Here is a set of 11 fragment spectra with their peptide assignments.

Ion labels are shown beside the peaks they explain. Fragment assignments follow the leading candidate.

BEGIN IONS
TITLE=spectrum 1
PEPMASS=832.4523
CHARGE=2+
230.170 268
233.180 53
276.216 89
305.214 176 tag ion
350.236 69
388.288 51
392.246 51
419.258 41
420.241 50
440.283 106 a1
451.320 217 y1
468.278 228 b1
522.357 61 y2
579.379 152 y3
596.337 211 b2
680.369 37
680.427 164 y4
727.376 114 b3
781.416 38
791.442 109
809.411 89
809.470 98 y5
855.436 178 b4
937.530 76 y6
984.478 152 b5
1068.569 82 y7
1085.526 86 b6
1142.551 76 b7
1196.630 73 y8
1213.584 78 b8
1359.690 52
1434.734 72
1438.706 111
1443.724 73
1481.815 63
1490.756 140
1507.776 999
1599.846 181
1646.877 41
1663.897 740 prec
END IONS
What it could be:
#1 (+304.21)-YQMQETGAK(+304.21)	almost certain, 99%
Modifications: a TMTpro tag on the N-terminus and a TMTpro tag on K9 | Elemental formula: C60[13C]14H120N14[15N]4O22S | Precursor mass error: +0.2 ppm | Cleavages seen: 8 of 8 | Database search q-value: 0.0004 | Source protein: non-specific serine/threonine protein kinase (LOC103055966, A0A9F2RC33) | Taxon: Python bivittatus | Residues whose order the peaks leave open: none

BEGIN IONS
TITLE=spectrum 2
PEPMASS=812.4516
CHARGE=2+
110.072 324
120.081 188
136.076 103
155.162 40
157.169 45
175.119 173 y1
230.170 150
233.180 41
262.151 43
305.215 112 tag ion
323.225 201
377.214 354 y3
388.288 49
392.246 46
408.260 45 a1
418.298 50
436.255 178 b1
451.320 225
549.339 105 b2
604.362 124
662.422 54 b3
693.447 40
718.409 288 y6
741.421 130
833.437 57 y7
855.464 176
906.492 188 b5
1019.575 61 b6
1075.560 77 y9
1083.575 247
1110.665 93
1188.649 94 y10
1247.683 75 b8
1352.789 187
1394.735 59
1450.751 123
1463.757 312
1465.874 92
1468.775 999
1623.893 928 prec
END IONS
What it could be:
#1 (+304.21)-MIIEDLLDTTR	almost certain, 99%
Modifications: a TMTpro tag on the N-terminus | Elemental formula: C64[13C]7H123N15[15N]2O23S | Precursor mass error: +0.8 ppm | Cleavages seen: 8 of 10 | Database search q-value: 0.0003 | Source protein: EIF-2-alpha kinase activator GCN1 (GCN1, A0A9F2WDM8) | Taxon: Python bivittatus | Residues whose order the peaks leave open: L7-D8

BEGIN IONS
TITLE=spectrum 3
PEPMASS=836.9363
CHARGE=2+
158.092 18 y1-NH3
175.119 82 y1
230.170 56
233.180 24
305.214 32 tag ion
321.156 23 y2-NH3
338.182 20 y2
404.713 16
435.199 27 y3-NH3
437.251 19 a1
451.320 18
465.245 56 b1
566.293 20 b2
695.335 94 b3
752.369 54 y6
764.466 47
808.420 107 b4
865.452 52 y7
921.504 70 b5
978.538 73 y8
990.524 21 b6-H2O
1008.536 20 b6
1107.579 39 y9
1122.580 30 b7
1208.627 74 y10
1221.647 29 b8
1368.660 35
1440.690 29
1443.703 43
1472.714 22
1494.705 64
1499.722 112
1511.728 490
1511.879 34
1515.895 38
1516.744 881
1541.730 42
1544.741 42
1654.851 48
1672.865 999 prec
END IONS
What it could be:
#1 (+304.21)-C(+57.02)TEIISNVNYR	almost certain, 99%
Modifications: a TMTpro tag on the N-terminus and carbamidomethylation on C1 | Elemental formula: C65[13C]7H118N18[15N]2O23S | Precursor mass error: +0.3 ppm | Cleavages seen: 10 of 10 | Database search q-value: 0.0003 | Source protein: Nebulette isoform X1 (NEBL, A0A9F2NVJ8) | Taxon: Python bivittatus | Residues whose order the peaks leave open: none

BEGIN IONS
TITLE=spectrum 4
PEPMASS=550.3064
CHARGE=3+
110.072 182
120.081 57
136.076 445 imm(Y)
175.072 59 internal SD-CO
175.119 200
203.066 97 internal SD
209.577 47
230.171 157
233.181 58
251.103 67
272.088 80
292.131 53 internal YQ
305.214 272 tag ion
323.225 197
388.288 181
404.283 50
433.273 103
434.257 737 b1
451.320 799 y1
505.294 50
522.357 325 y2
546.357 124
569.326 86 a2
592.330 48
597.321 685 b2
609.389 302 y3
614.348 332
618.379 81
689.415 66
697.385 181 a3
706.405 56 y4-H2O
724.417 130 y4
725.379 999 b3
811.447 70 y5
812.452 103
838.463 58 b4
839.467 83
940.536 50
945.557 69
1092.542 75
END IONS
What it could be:
#1 (+304.21)-EYQLSDSAK(+304.21)	almost certain, 99%
Modifications: a TMTpro tag on the N-terminus and a TMTpro tag on K9 | Elemental formula: C60[13C]14H119N13[15N]4O24 | Precursor mass error: +0.5 ppm | Cleavages seen: 8 of 8 | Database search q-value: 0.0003 | Residues whose order the peaks leave open: none

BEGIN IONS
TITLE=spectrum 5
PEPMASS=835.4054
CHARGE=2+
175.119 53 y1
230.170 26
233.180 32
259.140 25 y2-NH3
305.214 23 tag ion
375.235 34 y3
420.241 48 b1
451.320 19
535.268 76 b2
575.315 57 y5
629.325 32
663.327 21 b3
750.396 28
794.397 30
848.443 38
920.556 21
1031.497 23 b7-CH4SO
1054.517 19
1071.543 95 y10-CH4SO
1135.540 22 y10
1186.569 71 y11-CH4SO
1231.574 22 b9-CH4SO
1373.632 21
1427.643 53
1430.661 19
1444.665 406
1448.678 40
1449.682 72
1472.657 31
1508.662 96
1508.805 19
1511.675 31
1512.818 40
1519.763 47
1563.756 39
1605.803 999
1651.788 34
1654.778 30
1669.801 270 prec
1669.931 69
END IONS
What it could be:
#1 (+304.21)-DDQGM(+15.99)VEAEVTR	highly likely, 90%
Modifications: a TMTpro tag on the N-terminus and oxidation on M5 | Elemental formula: C61[13C]7H113N17[15N]2O27S | Precursor mass error: +0.8 ppm | Cleavages seen: 6 of 11 | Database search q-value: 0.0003 | Source protein: Nestin (NES, A0A9F2R6X5) | Taxon: Python bivittatus | Residues whose order the peaks leave open: G4-E7, A8-E9, V10-T11

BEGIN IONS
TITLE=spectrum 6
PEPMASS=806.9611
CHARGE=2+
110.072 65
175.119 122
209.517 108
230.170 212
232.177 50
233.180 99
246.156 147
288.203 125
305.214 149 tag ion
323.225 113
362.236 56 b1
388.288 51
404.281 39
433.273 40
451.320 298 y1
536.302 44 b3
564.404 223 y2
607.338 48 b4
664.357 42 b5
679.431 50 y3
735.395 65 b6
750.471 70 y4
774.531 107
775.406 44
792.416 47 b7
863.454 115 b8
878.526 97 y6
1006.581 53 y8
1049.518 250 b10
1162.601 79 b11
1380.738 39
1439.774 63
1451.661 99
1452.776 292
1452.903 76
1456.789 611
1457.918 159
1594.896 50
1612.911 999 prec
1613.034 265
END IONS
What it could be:
#1 (+304.21)-GSSAGAGAADLK(+304.21)	almost certain, 99%
Modifications: a TMTpro tag on the N-terminus and a TMTpro tag on K12 | Elemental formula: C56[13C]14H119N15[15N]4O23 | Precursor mass error: -0.1 ppm | Cleavages seen: 10 of 11 | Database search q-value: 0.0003 | Source protein: DNA-binding protein SMUBP-2 (IGHMBP2, A0A9F2WBT3) | Taxon: Python bivittatus | Residues whose order the peaks leave open: none

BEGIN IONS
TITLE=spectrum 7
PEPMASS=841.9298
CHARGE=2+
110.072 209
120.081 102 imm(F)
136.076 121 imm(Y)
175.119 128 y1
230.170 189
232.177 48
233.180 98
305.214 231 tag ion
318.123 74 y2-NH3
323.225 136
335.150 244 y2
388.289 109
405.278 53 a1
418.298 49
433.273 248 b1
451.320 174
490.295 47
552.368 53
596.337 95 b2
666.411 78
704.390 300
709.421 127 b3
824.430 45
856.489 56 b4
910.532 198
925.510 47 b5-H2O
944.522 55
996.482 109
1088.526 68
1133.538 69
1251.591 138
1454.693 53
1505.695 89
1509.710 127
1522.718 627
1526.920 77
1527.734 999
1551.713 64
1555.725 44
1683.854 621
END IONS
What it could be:
#1 (+304.21)-QYLFSLYEC(+57.02)R	almost certain, 99%
Modifications: a TMTpro tag on the N-terminus and carbamidomethylation on C9 | Elemental formula: C71[13C]7H116N16[15N]2O21S | Precursor mass error: -0.5 ppm | Cleavages seen: 6 of 9 | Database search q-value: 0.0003 | Source protein: 26S proteasome non-ATPase regulatory subunit 6 (PSMD6, A0A9F2R4Z5) | Taxon: Python bivittatus | Residues whose order the peaks leave open: S5-E8

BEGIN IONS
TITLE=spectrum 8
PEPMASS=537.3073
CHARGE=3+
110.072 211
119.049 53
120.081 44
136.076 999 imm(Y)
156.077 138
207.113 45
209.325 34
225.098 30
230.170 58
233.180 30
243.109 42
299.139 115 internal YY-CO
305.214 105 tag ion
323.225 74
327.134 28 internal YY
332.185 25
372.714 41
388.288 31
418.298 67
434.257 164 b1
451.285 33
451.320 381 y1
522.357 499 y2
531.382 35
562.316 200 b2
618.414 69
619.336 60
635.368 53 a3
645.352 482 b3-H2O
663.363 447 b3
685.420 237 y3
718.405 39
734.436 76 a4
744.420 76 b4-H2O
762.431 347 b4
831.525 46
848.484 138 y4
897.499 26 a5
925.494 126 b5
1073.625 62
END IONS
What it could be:
#1 (+304.21)-EQTVYYAK(+304.21)	almost certain, 99%
Modifications: a TMTpro tag on the N-terminus and a TMTpro tag on K8 | Elemental formula: C62[13C]14H118N12[15N]4O21 | Precursor mass error: -0.5 ppm | Cleavages seen: 7 of 7 | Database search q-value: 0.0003 | Source protein: Mitochondrial-processing peptidase subunit beta (PMPCB, A0A9F2KVJ5) | Taxon: Python bivittatus | Residues whose order the peaks leave open: none

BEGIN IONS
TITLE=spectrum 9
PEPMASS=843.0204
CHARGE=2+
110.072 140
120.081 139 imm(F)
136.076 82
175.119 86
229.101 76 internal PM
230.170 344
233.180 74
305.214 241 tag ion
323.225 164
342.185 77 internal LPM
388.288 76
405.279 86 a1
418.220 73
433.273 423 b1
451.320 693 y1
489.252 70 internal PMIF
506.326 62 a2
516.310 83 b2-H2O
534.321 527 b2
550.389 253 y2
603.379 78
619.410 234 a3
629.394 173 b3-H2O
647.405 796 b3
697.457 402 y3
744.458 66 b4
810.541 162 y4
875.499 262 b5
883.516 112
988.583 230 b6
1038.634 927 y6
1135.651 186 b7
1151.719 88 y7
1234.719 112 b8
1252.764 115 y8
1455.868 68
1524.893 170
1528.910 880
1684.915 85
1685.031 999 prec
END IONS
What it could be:
#1 (+304.21)-QTLPMIFVK(+304.21)	almost certain, 99%
Modifications: a TMTpro tag on the N-terminus and a TMTpro tag on K9 | Elemental formula: C67[13C]14H135N13[15N]4O18S | Precursor mass error: +1.2 ppm | Cleavages seen: 8 of 8 | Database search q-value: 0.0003 | Source protein: Glycogen synthase kinase-3 beta (GSK3B, A0A9F2QW64) | Taxon: Python bivittatus | Residues whose order the peaks leave open: none

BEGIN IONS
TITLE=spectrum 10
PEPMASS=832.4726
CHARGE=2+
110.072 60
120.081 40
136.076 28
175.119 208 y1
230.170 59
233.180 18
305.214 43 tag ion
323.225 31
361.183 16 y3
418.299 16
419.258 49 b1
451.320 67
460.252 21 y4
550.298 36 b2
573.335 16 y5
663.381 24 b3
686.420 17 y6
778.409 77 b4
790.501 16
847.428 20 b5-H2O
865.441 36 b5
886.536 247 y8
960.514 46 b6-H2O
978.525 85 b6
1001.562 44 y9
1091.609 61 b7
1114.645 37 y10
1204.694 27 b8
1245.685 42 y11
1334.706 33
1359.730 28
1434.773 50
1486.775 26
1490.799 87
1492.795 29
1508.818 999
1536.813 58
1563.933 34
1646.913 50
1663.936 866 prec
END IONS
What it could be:
#1 (+304.21)-NMIDSLLLVADR	almost certain, 99%
Modifications: a TMTpro tag on the N-terminus | Elemental formula: C66[13C]7H127N17[15N]2O22S | Precursor mass error: +0.4 ppm | Cleavages seen: 10 of 11 | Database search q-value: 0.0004 | Source protein: Glypican-1 (GPC1, A0A9F2R7D4) | Taxon: Python bivittatus | Residues whose order the peaks leave open: A10-D11

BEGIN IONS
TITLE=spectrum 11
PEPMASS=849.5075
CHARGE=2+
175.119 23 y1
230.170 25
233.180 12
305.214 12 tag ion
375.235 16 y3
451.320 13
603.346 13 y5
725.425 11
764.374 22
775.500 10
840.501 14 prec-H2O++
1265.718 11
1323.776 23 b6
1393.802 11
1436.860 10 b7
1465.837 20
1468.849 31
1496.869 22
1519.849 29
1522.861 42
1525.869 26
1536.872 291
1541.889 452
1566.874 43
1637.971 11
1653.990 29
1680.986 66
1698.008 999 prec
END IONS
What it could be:
#1 (+304.21)-TK(+304.21)QEVEISR	highly likely, 90%
Modifications: a TMTpro tag on the N-terminus and a TMTpro tag on K2 | Elemental formula: C61[13C]14H130N16[15N]4O23 | Precursor mass error: +2.1 ppm | Cleavages seen: 4 of 8 | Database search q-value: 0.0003 | Source protein: Ubiquitin carboxyl-terminal hydrolase (USP10, A0A9F5IQL6) | Taxon: Python bivittatus | Residues whose order the peaks leave open: T1-E4, V5-E6

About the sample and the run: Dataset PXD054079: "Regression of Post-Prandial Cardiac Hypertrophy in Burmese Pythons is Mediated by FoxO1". Sampled organism(s): Python bivittatus. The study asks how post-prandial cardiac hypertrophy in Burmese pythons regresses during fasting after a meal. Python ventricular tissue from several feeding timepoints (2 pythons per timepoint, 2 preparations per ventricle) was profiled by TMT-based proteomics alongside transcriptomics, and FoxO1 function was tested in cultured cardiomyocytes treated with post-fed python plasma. The proteins were cleaved with trypsin. Data acquired on Q Exactive HF-X. Fragments with a clear isotope pattern were recalculated as singly charged ions.